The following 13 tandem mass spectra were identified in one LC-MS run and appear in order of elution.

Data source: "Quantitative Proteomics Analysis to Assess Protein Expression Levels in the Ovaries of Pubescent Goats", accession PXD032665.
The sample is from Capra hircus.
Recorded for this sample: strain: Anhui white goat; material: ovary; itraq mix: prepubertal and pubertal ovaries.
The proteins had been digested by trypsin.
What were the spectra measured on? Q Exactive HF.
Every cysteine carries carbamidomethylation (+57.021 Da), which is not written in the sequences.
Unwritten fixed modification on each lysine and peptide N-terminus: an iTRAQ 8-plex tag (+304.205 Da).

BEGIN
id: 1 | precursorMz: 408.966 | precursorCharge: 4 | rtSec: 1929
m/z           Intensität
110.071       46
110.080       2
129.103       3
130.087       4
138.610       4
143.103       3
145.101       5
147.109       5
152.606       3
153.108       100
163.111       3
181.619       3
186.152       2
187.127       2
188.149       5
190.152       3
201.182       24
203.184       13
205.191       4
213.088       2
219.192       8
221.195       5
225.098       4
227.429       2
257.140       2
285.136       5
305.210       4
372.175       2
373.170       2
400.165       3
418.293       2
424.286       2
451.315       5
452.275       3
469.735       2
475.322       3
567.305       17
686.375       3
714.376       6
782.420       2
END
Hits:
  FDFHSEDK, probability 99%
Formula: C60[13C]14H109N17[15N]2O22
Calculated mass: 1631.8405 Da
Cleavages seen: 6 of 7
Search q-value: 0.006
Order not fixed by the main ion series: E6-D7
Ions assigned: 451.315 is y1, 782.420 is y4, 452.275 is b1, 567.305 is b2, 714.376 is b3, 469.735 is b5^2, 424.286 is a1, 686.375 is a3, 110.071 is immonium H, 305.210 is whole tag

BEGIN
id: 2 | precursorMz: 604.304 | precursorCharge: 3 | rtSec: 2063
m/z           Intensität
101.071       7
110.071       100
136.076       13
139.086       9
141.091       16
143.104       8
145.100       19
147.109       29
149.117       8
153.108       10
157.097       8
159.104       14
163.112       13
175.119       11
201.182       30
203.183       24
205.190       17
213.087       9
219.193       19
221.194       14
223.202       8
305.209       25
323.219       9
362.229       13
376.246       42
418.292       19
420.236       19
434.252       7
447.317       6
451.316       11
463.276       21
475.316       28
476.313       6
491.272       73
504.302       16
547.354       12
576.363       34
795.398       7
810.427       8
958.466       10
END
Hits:
  AQHPDYSFGELSR, probability 90%
Formula: C73[13C]7H119N22[15N]O25
Calculated mass: 1809.8953 Da
Cleavages seen: 5 of 12
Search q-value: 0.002
Order not fixed by the main ion series: H3-D5, S7-S12
Ions assigned: 175.119 is y1, 795.398 is y7, 958.466 is y8, 376.246 is b1, 504.302 is b2, 476.313 is a2, 101.071 is immonium Q, 110.071 is immonium H, 136.076 is immonium Y

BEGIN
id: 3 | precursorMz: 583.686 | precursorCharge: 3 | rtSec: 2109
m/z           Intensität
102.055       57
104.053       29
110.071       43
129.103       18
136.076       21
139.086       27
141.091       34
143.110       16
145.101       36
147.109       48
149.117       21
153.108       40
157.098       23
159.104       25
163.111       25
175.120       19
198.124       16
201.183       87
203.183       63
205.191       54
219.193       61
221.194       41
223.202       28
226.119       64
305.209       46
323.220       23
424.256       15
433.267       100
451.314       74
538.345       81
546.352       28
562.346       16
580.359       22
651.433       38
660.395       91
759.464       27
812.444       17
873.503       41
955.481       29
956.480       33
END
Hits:
  QLNVNPQISK, probability 99%
Formula: C63[13C]14H133N21[15N]2O22
Calculated mass: 1748.0406 Da
Cleavages seen: 8 of 9
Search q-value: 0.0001
Order not fixed by the main ion series: P6-Q7
Ions assigned: 451.314 is y1, 538.345 is y2, 651.433 is y3, 433.267 is b1, 546.352 is b2, 660.395 is b3, 759.464 is b4, 873.503 is b5, 305.209 is whole tag

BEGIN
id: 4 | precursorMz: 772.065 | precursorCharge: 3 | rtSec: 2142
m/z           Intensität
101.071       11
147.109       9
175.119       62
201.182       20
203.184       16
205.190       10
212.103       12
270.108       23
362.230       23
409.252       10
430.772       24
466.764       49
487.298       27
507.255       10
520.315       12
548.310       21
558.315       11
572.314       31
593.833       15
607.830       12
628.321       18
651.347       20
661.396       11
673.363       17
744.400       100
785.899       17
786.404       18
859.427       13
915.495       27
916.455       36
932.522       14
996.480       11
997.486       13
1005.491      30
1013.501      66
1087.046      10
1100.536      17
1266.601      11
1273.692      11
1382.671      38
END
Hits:
  GWLRDPNASPGDAGEQAIR, probability 99%
Formula: C92[13C]7H156N31[15N]O32
Calculated mass: 2313.1769 Da
Cleavages seen: 14 of 18
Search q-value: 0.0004
Order not fixed by the main ion series: P6-N7, G14-E15, Q16-I18
Ions assigned: 175.119 is y1, 487.298 is y4, 673.363 is y6, 744.400 is y7, 859.427 is y8, 916.455 is y9, 1013.501 is y10, 507.255 is y10^2, 1100.536 is y11, 1382.671 is y14, 362.230 is b1, 548.310 is b2, 661.396 is b3, 409.252 is b4^2, 932.522 is b5, 466.764 is b5^2, 572.314 is b7^2, 607.830 is b8^2, 651.347 is b9^2, 785.899 is b12^2, 996.480 is y10-NH3, 915.495 is b5-NH3, 1005.491 is b17-NH3^2, 520.315 is a2, 212.103 is internal PN, 270.108 is internal PGD, 101.071 is immonium Q, 786.404 is b12^2 M+1, 997.486 is y10-NH3 M+1

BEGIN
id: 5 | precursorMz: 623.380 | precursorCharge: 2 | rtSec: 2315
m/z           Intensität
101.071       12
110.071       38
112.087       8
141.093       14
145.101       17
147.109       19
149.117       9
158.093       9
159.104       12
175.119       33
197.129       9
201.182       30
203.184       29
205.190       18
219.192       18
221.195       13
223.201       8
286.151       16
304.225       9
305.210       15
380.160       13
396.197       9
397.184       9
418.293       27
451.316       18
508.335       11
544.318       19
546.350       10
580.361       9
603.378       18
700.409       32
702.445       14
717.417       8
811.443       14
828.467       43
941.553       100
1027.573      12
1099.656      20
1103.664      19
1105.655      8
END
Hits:
  LQGVLQQR, probability 98%
Formula: C47[13C]7H96N17[15N]O15
Calculated mass: 1244.7508 Da
Cleavages seen: 5 of 7
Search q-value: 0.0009
Order not fixed by the main ion series: L5-Q7
Ions assigned: 175.119 is y1, 544.318 is y4, 700.409 is y6, 828.467 is y7, 418.293 is b1, 546.350 is b2, 603.378 is b3, 702.445 is b4, 158.093 is y1-NH3, 286.151 is y2-NH3, 811.443 is y7-NH3, 101.071 is immonium Q, 112.087 is immonium R-NH3, 305.210 is whole tag

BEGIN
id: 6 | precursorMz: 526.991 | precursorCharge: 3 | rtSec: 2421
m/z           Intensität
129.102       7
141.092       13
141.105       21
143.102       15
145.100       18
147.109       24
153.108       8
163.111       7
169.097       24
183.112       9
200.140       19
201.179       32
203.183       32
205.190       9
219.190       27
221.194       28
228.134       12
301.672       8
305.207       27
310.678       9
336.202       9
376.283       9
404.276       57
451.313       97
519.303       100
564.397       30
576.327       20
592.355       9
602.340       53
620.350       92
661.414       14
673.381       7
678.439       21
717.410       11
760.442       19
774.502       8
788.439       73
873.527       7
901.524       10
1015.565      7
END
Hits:
  VDTPALNLK, probability 99%
Formula: C57[13C]14H123N17[15N]2O20
Calculated mass: 1577.9602 Da
Cleavages seen: 8 of 8
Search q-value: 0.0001
Order not fixed by the main ion series: none
Ions assigned: 451.313 is y1, 564.397 is y2, 678.439 is y3, 404.276 is b1, 519.303 is b2, 620.350 is b3, 717.410 is b4, 788.439 is b5, 901.524 is b6, 1015.565 is b7, 661.414 is y3-NH3, 774.502 is y4-NH3, 602.340 is b3-H2O, 376.283 is a1, 592.355 is a3, 760.442 is a5, 873.527 is a6, 169.097 is internal PA, 200.140 is internal LN-CO, 228.134 is internal LN, 305.207 is whole tag

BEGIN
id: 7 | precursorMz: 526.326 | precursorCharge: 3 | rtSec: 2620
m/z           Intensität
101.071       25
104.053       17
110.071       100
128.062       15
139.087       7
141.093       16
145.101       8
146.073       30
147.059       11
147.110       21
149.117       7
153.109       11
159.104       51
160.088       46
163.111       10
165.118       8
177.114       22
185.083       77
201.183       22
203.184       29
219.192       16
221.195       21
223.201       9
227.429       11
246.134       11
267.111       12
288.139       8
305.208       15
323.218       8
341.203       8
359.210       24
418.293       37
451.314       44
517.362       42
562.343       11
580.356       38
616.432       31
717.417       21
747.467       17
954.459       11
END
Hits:
  LVVMLHEK, probability 99%
Formula: C58[13C]14H125N17[15N]2O17S
Calculated mass: 1575.9632 Da
Cleavages seen: 7 of 7
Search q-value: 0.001
Order not fixed by the main ion series: none
Ions assigned: 451.314 is y1, 580.356 is y2, 717.417 is y3, 359.210 is y3^2, 418.293 is b1, 517.362 is b2, 616.432 is b3, 747.467 is b4, 562.343 is y2-H2O, 104.053 is immonium M, 110.071 is immonium H, 305.208 is whole tag

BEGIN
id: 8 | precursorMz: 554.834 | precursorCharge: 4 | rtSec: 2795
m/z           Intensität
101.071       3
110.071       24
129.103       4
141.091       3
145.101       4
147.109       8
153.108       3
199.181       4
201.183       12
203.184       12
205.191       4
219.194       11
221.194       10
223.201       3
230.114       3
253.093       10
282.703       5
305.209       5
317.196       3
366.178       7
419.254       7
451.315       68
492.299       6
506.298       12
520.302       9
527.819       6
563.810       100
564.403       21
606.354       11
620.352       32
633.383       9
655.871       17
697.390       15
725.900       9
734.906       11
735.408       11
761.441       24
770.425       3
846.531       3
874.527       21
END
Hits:
  NTLQLHDLATGALLK, probability 99%
Formula: C85[13C]14H170N26[15N]2O28
Calculated mass: 2215.3150 Da
Cleavages seen: 13 of 14
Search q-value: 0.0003
Order not fixed by the main ion series: T10-G11
Ions assigned: 451.315 is y1, 564.403 is y2, 282.703 is y2^2, 419.254 is b1, 520.302 is b2, 633.383 is b3, 761.441 is b4, 874.527 is b5, 506.298 is b6^2, 563.810 is b7^2, 620.352 is b8^2, 655.871 is b9^2, 734.906 is b11^2, 770.425 is b12^2, 697.390 is b10-H2O^2, 725.900 is b11-H2O^2, 846.531 is a5, 230.114 is internal ATG, 253.093 is internal HD, 366.178 is internal LHD, 101.071 is immonium Q, 110.071 is immonium H, 305.209 is whole tag, 735.408 is b11^2 M+1

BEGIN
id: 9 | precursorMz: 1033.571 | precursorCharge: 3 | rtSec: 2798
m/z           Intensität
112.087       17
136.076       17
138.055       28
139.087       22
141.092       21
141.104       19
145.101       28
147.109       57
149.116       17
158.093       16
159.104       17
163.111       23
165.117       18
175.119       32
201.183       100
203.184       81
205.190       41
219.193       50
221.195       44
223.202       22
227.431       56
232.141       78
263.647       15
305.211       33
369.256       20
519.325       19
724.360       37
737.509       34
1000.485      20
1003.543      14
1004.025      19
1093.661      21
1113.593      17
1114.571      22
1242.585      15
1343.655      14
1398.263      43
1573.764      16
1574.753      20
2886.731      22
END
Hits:
  KLQDKTETELFESYIEGR, probability 90%
Formula: C117[13C]21H224N33[15N]3O43
Calculated mass: 3097.7064 Da
Cleavages seen: 8 of 17
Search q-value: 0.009
Order not fixed by the main ion series: L2-K5, T6-E7, E9-L10, F11-E12, S13-E16
Ions assigned: 175.119 is y1, 232.141 is y2, 724.360 is y6, 1000.485 is y8, 1242.585 is y10, 1343.655 is y11, 1573.764 is y13, 737.509 is b1, 369.256 is b1^2, 158.093 is y1-NH3, 112.087 is immonium R-NH3, 136.076 is immonium Y, 305.211 is whole tag

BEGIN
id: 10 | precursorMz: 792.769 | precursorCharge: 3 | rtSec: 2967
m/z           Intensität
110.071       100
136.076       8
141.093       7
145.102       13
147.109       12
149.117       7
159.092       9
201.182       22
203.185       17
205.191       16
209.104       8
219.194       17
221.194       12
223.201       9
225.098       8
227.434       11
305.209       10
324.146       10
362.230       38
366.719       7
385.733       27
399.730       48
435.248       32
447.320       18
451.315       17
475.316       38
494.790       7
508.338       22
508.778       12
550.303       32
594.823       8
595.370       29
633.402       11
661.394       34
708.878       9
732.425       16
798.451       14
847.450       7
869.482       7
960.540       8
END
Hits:
  GIWHAFTALDLDHSGK, probability 99%
Formula: C95[13C]14H166N28[15N]2O29
Calculated mass: 2375.2847 Da
Cleavages seen: 13 of 15
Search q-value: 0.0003
Order not fixed by the main ion series: T7-A8, L9-D10
Ions assigned: 451.315 is y1, 508.338 is y2, 595.370 is y3, 732.425 is y4, 366.719 is y4^2, 847.450 is y5, 960.540 is y6, 362.230 is b1, 475.316 is b2, 661.394 is b3, 798.451 is b4, 399.730 is b4^2, 869.482 is b5, 435.248 is b5^2, 508.778 is b6^2, 594.823 is b8^2, 708.878 is b10^2, 550.303 is b7-H2O^2, 447.320 is a2, 633.402 is a3, 209.104 is internal HA, 225.098 is internal HS, 324.146 is internal WH, 110.071 is immonium H, 159.092 is immonium W, 305.209 is whole tag

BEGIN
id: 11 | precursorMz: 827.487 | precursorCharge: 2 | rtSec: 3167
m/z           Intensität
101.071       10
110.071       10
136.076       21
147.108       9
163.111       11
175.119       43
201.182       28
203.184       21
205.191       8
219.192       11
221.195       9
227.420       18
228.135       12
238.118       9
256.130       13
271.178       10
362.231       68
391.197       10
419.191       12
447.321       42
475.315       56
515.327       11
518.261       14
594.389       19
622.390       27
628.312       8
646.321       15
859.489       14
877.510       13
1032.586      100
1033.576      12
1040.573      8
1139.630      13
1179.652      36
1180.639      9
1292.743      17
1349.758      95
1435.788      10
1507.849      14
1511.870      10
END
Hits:
  GLFPASYVQVIR, probability 99%
Formula: C71[13C]7H124N19[15N]O19
Calculated mass: 1652.9557 Da
Cleavages seen: 7 of 11
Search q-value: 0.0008
Order not fixed by the main ion series: P4-S6, Q9-I11
Ions assigned: 175.119 is y1, 515.327 is y4, 1032.586 is y9, 1179.652 is y10, 1292.743 is y11, 362.231 is b1, 475.315 is b2, 622.390 is b3, 877.510 is b6, 1040.573 is b7, 1139.630 is b8, 271.178 is y2-NH3, 859.489 is b6-H2O, 1349.758 is b10-NH3, 447.321 is a2, 594.389 is a3, 228.135 is internal VQ, 238.118 is internal PAS-H2O, 256.130 is internal PAS, 391.197 is internal YVQ, 419.191 is internal PASY, 518.261 is internal PASYV, 646.321 is internal PASYVQ, 101.071 is immonium Q, 136.076 is immonium Y

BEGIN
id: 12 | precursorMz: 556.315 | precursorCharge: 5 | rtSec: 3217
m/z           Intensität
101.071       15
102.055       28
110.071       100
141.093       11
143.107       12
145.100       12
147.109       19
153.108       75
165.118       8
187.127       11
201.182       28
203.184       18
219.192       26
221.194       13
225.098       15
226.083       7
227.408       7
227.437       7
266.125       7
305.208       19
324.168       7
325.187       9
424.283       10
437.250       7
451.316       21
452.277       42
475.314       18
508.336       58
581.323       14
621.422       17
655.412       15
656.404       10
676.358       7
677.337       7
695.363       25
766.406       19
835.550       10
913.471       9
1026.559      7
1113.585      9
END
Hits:
  FENAFLSHVISQHQTLLGK, probability 99%
Formula: C113[13C]14H201N33[15N]2O34
Calculated mass: 2776.5486 Da
Cleavages seen: 11 of 18
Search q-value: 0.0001
Order not fixed by the main ion series: H8-Q14, T15-L16
Ions assigned: 451.316 is y1, 508.336 is y2, 621.422 is y3, 835.550 is y5, 452.277 is b1, 581.323 is b2, 695.363 is b3, 766.406 is b4, 913.471 is b5, 1026.559 is b6, 1113.585 is b7, 424.283 is a1, 225.098 is internal SH, 266.125 is internal QH, 324.168 is internal SHV, 437.250 is internal LSHV, 101.071 is immonium Q, 102.055 is immonium E, 110.071 is immonium H

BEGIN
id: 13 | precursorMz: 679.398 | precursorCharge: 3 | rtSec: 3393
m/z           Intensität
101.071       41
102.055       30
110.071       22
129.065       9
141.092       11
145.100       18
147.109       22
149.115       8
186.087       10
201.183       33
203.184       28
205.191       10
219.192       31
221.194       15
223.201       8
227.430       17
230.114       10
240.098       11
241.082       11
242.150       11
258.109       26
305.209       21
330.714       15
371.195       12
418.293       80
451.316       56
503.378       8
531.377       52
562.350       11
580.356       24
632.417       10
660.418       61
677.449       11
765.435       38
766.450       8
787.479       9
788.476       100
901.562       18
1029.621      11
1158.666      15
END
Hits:
  LLEQLQELGQEK, probability 99%
Formula: C76[13C]14H154N22[15N]2O28
Calculated mass: 2035.1775 Da
Cleavages seen: 10 of 11
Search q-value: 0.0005
Order not fixed by the main ion series: G9-Q10
Ions assigned: 451.316 is y1, 580.356 is y2, 765.435 is y4, 418.293 is b1, 531.377 is b2, 660.418 is b3, 788.476 is b4, 901.562 is b5, 1029.621 is b6, 1158.666 is b7, 562.350 is y2-H2O, 503.378 is a2, 632.417 is a3, 186.087 is internal GQ, 230.114 is internal EQ-CO, 240.098 is internal EQ-H2O, 242.150 is internal QL, 258.109 is internal EQ, 101.071 is immonium Q, 102.055 is immonium E, 305.209 is whole tag